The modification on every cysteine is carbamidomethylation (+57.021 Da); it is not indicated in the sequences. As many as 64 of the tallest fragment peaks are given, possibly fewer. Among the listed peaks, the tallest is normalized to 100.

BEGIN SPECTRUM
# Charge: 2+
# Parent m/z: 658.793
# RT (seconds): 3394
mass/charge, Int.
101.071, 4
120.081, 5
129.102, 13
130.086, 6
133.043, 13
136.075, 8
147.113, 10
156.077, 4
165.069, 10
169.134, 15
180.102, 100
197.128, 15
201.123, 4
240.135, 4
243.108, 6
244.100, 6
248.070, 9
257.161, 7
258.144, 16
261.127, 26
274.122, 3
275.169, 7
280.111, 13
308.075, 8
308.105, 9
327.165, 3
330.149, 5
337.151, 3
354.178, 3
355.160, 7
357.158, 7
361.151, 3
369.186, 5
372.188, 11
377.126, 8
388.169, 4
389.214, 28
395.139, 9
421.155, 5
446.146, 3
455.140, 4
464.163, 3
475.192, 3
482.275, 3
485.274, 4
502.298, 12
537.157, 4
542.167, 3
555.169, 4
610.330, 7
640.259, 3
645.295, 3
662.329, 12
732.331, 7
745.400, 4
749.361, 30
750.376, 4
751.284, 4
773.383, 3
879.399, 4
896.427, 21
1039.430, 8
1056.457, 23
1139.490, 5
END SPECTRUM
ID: LM(ox)CFSCLNQK, probability 0.99
Explained intensity: 55% | Bond coverage: 8 of 9 | Precursor neutral mass: 1315.571 Da | Order not fixed by the main ion series: L1-M2
What each peak is:
immonium Q 101.071
immonium F 120.081
y1-H2O 129.102
y1-NH3 130.086
immonium C(cam) 133.043
y1 147.113
b2-CH4SO 197.128
y2-H2O 257.161
y2-NH3 258.144
b2 261.127
y2 275.169
b3-CH4SO 357.158
int. SCL 361.151
y3-NH3 372.188
int. CFS-H2O 377.126
y3 389.214
int. CFS 395.139
b3 421.155
int. M(ox)CF 455.140
y4-NH3 485.274
y4 502.298
int. CFSC 555.169
y5 662.329
y6-NH3 732.331
y6 749.361
b6-CH4SO 751.284
y7-NH3 879.399
y7 896.427
y8-NH3 1039.430
y8 1056.457
y9-CH4SO 1139.490

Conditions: Sample species: Homo sapiens. MS2 fragmentation method: HCD.